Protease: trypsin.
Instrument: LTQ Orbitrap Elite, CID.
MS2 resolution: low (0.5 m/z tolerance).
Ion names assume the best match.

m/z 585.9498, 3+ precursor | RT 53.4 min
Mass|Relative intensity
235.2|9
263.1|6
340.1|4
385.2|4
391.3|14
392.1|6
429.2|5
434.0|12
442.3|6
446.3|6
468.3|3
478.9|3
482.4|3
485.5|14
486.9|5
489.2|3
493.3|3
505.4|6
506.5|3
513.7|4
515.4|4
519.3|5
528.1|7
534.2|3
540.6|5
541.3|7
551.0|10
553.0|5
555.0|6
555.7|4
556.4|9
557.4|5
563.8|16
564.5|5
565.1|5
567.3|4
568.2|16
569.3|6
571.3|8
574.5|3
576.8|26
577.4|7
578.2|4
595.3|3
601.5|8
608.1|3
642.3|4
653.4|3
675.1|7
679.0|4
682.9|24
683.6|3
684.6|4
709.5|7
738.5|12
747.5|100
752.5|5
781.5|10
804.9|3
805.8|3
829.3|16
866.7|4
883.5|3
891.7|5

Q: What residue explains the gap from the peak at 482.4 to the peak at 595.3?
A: The gap equals 112.9 and corresponds to leucine or isoleucine (L/I), which has a residue mass of 113.1.

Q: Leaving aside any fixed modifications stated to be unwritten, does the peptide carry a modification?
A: None to report.

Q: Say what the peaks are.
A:
mz,ion
235.2,a2+
263.1,b2+
482.4,y4+
551.0,y10++
595.3,y5+
682.9,y12++
738.5,y13-H2O++
747.5,y13++
829.3,y14++

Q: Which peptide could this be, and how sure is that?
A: VYEYTDFDGAIGHLR [0.99]

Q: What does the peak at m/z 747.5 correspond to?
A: m/z 747.5: y13++, the last 13 residues (EYTDFDGAIGHLR), charge 2+.

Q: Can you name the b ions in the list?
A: b2.

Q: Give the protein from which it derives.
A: Carboxymethylenebutenolidase (BAE27_15515, Q0PL53), residues 68 to 82.

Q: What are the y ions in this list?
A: y4, y5, y10, y12, y13 and y14.